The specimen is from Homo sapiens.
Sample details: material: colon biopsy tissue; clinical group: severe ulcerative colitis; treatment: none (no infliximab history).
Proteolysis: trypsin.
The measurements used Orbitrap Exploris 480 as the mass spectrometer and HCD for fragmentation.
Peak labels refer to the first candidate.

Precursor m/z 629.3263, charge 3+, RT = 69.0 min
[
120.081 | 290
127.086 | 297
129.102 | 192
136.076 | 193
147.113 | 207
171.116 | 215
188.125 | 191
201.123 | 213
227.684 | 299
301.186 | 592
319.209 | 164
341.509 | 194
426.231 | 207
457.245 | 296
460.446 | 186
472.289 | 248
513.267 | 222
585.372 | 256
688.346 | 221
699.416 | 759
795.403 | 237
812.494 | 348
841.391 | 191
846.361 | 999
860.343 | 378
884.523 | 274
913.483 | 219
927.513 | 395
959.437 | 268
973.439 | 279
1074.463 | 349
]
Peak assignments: y(1) at 147.113, y(3) at 301.186, y(4) at 472.289, y(5) at 585.372, y(6) at 699.416, y(7) at 812.494, y(8) at 927.513, b(4) at 426.231, b(5) at 513.267, b(8) at 846.361, b(9) at 959.437, b(10) at 1074.463, y(1)-H2O at 129.102, internal IS at 201.123
Sequence: SPQISMSDIDLNLK(carb)GPK, probable
Elemental formula: C80H136N22O28S; Calculated mass: 1884.9615 Da; Explained intensity: 56%; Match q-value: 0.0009; Organism: Homo sapiens; Neutral mass: 1884.957 Da